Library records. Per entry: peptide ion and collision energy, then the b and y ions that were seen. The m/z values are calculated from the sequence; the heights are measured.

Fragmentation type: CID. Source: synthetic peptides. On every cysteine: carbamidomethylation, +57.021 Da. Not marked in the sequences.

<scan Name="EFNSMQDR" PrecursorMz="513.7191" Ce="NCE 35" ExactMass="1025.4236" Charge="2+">
<mz>852.319 750.320 737.292 636.277 609.234 549.245 449.198 418.204 391.161 375.664 290.146 277.118 175.119</mz>
<intensity>2 36 2 58 3 66 3 100 4 24 48 8 10</intensity>
<ion>"b(7)" "y(6)" "b(6)" "y(5)" "b(5)" "y(4)" "y(7)²⁺" "y(3)" "b(3)" "y(6)²⁺" "y(2)" "b(2)" "y(1)"</ion>
</scan>

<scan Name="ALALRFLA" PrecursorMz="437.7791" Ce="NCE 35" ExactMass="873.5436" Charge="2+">
<mz>785.503 690.430 672.419 619.393 525.351 506.309 402.261 393.255 369.250 350.207 345.719 336.713 256.166 203.139 185.128</mz>
<intensity>12 87 14 17 6 12 5 100 5 4 10 4 9 2 31</intensity>
<ion>"b(7)" "y(6)" "b(6)" "y(5)" "b(5)" "y(4)" "y(7)²⁺" "b(7)²⁺" "b(4)" "y(3)" "y(6)²⁺" "b(6)²⁺" "b(3)" "y(2)" "b(2)"</ion>
</scan>

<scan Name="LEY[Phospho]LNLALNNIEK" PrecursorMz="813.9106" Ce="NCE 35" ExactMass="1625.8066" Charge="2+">
<mz>1480.708 1384.687 1351.666 1238.582 1141.658 1124.539 1028.573 1010.496 914.531 897.412 826.375 801.446 757.369 730.409 713.291 692.847 617.325 599.248 571.332 503.282 486.164 389.239 276.155 243.134</mz>
<intensity>7 19 7 4 19 8 44 22 30 21 19 100 4 63 27 8 43 17 7 11 28 2 4 2</intensity>
<ion>"b(12)" "y(11)" "b(11)" "b(10)" "y(10)" "b(9)" "y(9)" "b(8)" "y(8)" "b(7)" "b(6)" "y(7)" "y(12)²⁺" "y(6)" "b(5)" "y(11)²⁺" "y(5)" "b(4)" "y(10)²⁺" "y(4)" "b(3)" "y(3)" "y(2)" "b(2)"</ion>
</scan>

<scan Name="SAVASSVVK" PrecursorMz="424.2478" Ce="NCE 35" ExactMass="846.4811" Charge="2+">
<mz>701.383 689.419 602.314 590.351 519.314 432.282 416.214 380.732 345.250 329.182 258.145 246.181 159.076 147.113</mz>
<intensity>5 99 1 100 30 6 2 2 66 12 31 2 30 2</intensity>
<ion>"b(8)" "y(7)" "b(7)" "y(6)" "y(5)" "y(4)" "b(5)" "y(8)²⁺" "y(3)" "b(4)" "b(3)" "y(2)" "b(2)" "y(1)"</ion>
</scan>

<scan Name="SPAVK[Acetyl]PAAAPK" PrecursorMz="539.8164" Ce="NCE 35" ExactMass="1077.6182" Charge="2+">
<mz>932.520 894.541 835.467 823.504 764.430 724.435 693.393 554.330 525.303 496.300 457.277 447.774 412.255 386.240 362.721 355.198 315.203 311.682 256.129 244.166 185.092</mz>
<intensity>1 25 19 38 13 90 2 100 46 26 1 38 9 3 10 26 13 1 28 12 8</intensity>
<ion>"b(10)" "y(9)" "b(9)" "y(8)" "b(8)" "y(7)" "b(7)" "y(6)" "b(5)" "y(10)²⁺" "y(5)" "y(9)²⁺" "y(8)²⁺" "y(4)" "y(7)²⁺" "b(4)" "y(3)" "b(6)²⁺" "b(3)" "y(2)" "b(2)"</ion>
</scan>